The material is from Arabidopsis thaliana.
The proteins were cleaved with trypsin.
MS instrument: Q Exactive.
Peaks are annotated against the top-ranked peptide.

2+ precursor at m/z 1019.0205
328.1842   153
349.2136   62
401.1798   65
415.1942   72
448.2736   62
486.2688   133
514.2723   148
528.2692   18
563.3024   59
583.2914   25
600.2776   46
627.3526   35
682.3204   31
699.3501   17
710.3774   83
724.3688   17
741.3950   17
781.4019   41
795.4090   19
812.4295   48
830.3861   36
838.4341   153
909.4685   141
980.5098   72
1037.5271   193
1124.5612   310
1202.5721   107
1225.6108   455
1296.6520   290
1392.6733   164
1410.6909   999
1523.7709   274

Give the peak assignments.
349.21 [y3], 448.27 [y4], 563.30 [y5], 710.38 [y6], 781.40 [y7], 838.43 [y8], 909.47 [y9], 980.51 [y10], 1037.53 [y11], 1124.56 [y12], 1225.61 [y13], 1296.65 [y14], 1410.69 [y15], 1523.77 [y16], 328.18 [b3], 514.27 [b4], 627.35 [b5], 741.40 [b6], 812.43 [b7], 1392.67 [y15-18], 724.37 [b6-17], 795.41 [b7-17], 486.27 [a4], 401.18 [int VDW]

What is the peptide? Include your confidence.
IVDWINATSGAAGAFDVTTK
Match probability: 99%

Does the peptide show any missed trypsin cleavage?
Missed sites: 0.

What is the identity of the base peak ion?
The peak at m/z 1410.6909 is the ion y15, which here means the last 15 residues (NATSGAAGAFDVTTK), charge 1+.

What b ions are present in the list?
b3, b4, b5, b6 and b7.

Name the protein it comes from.
Alpha-amylase 3, chloroplastic (AMY3, Q94A41), residues 714 to 733; number of other genes with the same peptide: 1.